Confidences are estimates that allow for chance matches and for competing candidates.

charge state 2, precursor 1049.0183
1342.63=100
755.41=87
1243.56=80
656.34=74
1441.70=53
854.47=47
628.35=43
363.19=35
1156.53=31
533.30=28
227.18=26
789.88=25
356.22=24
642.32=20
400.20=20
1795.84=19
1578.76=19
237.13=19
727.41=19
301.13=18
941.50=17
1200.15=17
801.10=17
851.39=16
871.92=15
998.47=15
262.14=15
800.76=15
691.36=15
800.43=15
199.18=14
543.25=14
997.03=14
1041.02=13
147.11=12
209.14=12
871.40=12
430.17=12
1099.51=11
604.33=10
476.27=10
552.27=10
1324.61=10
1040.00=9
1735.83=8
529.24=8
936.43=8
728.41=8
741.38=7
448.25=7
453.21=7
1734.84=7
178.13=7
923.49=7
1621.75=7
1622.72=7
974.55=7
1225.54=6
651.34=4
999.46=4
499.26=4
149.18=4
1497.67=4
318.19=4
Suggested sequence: ILEYHVVSGTFC[+57.0215]SAGLTDK
Confidence: confident, 99%
Theoretical neutral mass: 2096.0248 Da
Precursor mass error: -1.3 ppm
Matched intensity: 81%
Backbone bonds with an ion: 17 of 18
From protein: FAS1 domain-containing protein (NEMVEDRAFT_v1g957, A7SGF8)
Species: Nematostella vectensis
Order not shown by the fragments: none
Labelled peaks:
y13 1342.63
b6 755.41
y12 1243.56
b5 656.34
y14 1441.70
b7 854.47
a5 628.35
y3 363.19
y11 1156.53
y5 533.30
b2 227.18
y15²⁺ 789.88
b3 356.22
internal YHV 400.20
y15 1578.76
internal HV 237.13
a6 727.41
internal YH 301.13
b8 941.50
y8 851.39
y9 998.47
y2 262.14
y7 691.36
a2 199.18
internal LEYH 543.25
y1 147.11
internal HV-CO 209.14
y16²⁺ 871.40
internal EYH 430.17
y10 1099.51
y6 604.33
y4 476.27
y13-H2O 1324.61
precursor-H2O²⁺ 1040.00
b16 isotope 1735.83
internal EYHV 529.24
b16 1734.84
b8-H2O 923.49
b15 1621.75
y12-H2O 1225.54
internal YHVV 499.26

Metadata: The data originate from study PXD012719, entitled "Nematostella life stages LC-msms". The specimen is from Nematostella vectensis. Proteins were cut into peptides with trypsin. Spectra from Q Exactive, fragmentation method HCD.